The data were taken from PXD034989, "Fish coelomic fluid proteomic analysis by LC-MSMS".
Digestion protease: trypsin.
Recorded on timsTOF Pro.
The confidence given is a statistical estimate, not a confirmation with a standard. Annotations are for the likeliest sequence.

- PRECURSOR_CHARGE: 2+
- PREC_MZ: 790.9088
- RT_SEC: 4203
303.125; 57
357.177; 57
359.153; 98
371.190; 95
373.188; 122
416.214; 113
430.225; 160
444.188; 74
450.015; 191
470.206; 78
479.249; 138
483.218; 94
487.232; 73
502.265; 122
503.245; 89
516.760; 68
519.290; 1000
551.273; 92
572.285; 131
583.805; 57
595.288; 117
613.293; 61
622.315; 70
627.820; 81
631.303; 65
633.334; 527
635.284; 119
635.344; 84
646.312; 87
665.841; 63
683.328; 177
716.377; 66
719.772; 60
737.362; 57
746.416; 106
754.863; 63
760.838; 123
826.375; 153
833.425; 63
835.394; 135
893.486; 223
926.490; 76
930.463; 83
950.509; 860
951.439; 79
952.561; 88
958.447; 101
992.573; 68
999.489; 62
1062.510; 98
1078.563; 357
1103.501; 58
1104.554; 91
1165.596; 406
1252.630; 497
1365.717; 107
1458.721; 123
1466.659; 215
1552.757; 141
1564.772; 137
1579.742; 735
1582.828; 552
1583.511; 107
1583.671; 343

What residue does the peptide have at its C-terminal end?
Lysine (K).

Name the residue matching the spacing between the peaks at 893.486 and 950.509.
Gap: 57.023 | Match: glycine (G) | Residue mass: 57.021

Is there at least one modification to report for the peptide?
No modification to report.

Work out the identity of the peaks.
int(PFQ) at 373.188, b5 at 416.214, int(NPFQ) at 487.232, y4-NH3 at 502.265, b6 at 503.245, y4 at 519.290, b7-H2O at 613.293, b7 at 631.303, y5 at 633.334, y6 at 746.416, b9 at 835.394, y7 at 893.486, b10-H2O at 930.463, y8 at 950.509, b11 at 1062.510, y9 at 1078.563, y10 at 1165.596, y11 at 1252.630, y12 at 1365.717

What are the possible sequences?
1. GSALSSQGFLNPFQK | 99%

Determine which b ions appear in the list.
b5, b6, b7, b9 and b11.

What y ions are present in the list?
y4, y5, y6, y7, y8, y9, y10, y11 and y12.

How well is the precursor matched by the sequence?
The theoretical m/z is 790.9070, which gives an error of +2.3 ppm.

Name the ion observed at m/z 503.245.
m/z 503.245 corresponds to b6, i.e. the first 6 residues (GSALSS), charge 1+.